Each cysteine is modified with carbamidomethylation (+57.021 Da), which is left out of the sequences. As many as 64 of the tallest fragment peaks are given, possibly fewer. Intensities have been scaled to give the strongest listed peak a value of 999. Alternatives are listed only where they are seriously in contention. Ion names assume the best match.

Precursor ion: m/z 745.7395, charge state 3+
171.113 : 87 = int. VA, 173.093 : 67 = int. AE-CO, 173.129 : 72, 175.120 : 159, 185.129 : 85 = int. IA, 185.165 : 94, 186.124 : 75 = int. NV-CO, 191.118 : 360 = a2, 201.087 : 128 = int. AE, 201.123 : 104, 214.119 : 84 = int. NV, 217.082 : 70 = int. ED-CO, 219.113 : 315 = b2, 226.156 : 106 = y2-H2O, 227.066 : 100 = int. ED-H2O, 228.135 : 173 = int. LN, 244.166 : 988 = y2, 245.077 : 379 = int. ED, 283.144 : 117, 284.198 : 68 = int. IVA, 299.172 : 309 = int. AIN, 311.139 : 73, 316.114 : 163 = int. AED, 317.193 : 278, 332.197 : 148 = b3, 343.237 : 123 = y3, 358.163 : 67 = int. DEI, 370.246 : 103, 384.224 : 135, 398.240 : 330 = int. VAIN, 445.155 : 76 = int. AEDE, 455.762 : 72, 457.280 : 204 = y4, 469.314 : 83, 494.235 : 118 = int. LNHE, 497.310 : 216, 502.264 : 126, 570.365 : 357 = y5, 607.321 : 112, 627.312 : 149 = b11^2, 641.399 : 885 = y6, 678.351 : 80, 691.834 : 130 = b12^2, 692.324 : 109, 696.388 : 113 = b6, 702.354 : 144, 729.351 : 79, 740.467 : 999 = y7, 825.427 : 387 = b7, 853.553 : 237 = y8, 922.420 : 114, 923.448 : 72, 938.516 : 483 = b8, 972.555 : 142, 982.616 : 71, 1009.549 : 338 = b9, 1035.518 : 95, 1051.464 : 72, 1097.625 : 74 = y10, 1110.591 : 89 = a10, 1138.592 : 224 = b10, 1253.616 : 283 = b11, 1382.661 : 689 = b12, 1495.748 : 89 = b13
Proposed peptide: AFILNHEIAEDEIVAINVPK
Estimated confidence: 99%
Formula: C102H163N25O31 | Calculated monoisotopic mass: 2234.1947 Da | Precursor error: +0.9 ppm | Explained intensity: 79% | Bonds covered: 15 of 19 | Source protein: G-rich sequence factor 1 (Esi_0003_0002, D7FVS6) | Location: 328-347 | Measured neutral mass: 2234.197 Da

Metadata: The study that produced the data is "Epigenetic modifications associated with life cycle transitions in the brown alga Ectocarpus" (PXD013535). The material is from Ectocarpus siliculosus. Conditions of this sample: strain: Ec32; material: histones from isolated nuclei; extract: acid-extracted histones, SDS-PAGE gel band, protease digest. Proteolysis: trypsin. Spectra were acquired by HCD fragmentation; the instrument was Q Exactive HF-X.